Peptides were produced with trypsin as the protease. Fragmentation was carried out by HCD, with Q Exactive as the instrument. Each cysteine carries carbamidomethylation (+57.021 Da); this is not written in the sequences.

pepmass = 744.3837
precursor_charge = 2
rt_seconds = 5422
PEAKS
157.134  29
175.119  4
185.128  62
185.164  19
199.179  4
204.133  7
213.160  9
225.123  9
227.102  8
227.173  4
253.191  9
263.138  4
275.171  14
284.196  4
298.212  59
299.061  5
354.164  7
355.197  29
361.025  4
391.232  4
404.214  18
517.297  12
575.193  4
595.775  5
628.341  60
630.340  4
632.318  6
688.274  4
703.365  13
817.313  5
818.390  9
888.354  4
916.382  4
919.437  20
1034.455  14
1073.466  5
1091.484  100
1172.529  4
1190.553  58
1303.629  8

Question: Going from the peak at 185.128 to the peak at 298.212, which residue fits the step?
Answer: Observed difference: 113.084. Matching residue: leucine or isoleucine (L/I). Residue mass: 113.084.

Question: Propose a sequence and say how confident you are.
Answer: ALIVGDTDADIEAGK - 0.99

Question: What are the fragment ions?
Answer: 204.13 = y2 | 275.17 = y3 | 404.21 = y4 | 517.30 = y5 | 632.32 = y6 | 703.37 = y7 | 818.39 = y8 | 919.44 = y9 | 1034.46 = y10 | 1091.48 = y11 | 1190.55 = y12 | 595.78 = y12²⁺ | 1303.63 = y13 | 185.13 = b2 | 298.21 = b3 | 1073.47 = y11-H2O | 1172.53 = y12-H2O | 157.13 = a2 | 185.16 = int(IV-CO) | 199.18 = int(LI-CO) | 213.16 = int(IV) | 227.17 = int(LI)

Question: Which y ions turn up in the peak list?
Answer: y2, y3, y4, y5, y6, y7, y8, y9, y10, y11, y12 and y13.

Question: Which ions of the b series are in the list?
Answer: b2 and b3.